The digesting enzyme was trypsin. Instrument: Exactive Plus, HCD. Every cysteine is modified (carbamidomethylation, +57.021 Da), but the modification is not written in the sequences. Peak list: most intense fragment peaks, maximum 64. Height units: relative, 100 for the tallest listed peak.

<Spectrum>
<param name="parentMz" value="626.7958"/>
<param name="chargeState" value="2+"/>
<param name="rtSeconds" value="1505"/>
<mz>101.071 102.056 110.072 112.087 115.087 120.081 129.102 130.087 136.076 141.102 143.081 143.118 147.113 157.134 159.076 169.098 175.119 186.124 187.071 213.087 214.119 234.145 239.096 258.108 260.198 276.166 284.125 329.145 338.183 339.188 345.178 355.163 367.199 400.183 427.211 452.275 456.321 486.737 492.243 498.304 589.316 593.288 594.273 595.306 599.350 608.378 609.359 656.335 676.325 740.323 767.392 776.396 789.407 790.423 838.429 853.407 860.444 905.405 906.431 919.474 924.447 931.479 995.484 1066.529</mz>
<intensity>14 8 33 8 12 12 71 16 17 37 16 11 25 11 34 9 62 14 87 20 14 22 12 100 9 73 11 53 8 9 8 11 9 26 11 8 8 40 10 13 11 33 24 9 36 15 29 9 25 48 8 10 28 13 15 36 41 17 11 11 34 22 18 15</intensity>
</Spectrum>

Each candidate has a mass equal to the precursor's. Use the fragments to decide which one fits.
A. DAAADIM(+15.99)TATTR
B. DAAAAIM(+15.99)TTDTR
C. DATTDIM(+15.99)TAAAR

Selected: B, DAAAAIM(+15.99)TTDTR.

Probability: 0.99
Peak identities:
m/z 112.087: imm(R-NH3)
m/z 115.087: internal AA-CO
m/z 143.081: internal AA
m/z 159.076: a2+
m/z 175.119: y1+
m/z 187.071: b2+
m/z 214.119: internal AAA
m/z 258.108: b3+
m/z 276.166: y2+
m/z 329.145: b4+
m/z 400.183: b5+
m/z 427.211: y7++
m/z 492.243: y4+
m/z 593.288: y5+
m/z 676.325: y6-CH4SO+
m/z 740.323: y6+
m/z 789.407: y7-CH4SO+
m/z 853.407: y7+
m/z 860.444: y8-CH4SO+
m/z 906.431: y8-H2O+
m/z 924.447: y8+
m/z 931.479: y9-CH4SO+
m/z 995.484: y9+
m/z 1066.529: y10+